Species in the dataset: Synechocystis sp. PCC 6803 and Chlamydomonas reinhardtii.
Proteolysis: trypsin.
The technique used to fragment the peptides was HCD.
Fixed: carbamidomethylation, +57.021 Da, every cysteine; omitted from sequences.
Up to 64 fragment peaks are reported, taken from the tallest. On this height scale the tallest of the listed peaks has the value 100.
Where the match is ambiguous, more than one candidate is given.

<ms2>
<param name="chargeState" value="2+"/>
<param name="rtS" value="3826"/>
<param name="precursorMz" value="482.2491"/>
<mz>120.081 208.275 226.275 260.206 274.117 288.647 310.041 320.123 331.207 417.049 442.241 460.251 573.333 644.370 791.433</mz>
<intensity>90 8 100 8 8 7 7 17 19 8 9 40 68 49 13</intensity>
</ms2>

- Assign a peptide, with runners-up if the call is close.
  GDFAIEVGR [confident, 99%]

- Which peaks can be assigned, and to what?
  120.081 -> F immonium | 320.123 -> b3 | 331.207 -> y3 | 442.241 -> y4-18 | 460.251 -> y4 | 573.333 -> y5 | 644.370 -> y6 | 791.433 -> y7

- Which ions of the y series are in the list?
  y3, y4, y5, y6 and y7.